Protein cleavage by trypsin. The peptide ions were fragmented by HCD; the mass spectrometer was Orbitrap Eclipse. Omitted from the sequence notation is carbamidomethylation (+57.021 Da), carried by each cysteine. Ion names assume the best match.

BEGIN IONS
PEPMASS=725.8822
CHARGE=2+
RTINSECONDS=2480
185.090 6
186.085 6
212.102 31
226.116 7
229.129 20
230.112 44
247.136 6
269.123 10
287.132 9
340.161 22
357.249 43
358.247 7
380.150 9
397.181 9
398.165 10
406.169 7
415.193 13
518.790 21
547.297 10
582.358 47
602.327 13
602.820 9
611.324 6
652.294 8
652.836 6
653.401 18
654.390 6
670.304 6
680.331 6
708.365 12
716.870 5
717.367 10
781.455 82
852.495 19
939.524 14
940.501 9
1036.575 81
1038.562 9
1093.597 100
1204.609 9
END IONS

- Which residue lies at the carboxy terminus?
  It is lysine (K).

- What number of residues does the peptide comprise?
  Peptide length = 16 residues.

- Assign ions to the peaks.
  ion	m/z
y3 +PIK	357.25
y5 +PQ	582.36
y6 +A	653.40
y8 +GA	781.46
y9 +A	852.50
y10 +S	939.52
y11 +P	1036.58
y11++	518.79
y12 +G	1093.60
y12++	547.30
y13++ +Q	611.32
b3 +GAT	230.11
b5 +QG	415.19
b8 +PSA	670.30
y13-H2O++	602.33
y13-NH3++	602.82
b3-H2O	212.10
b4-H2O	340.16
b5-H2O	397.18
b5-NH3	398.17
b8-H2O	652.29
prec-H2O++	716.87
prec-NH3++	717.37
internal-PS	185.09
internal-QG	186.09
internal-PQ	226.12
internal-TQG-H2O	269.12
internal-TQG	287.13

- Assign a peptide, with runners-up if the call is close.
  {"GATQGPSAGAAPQPIK": 0.99}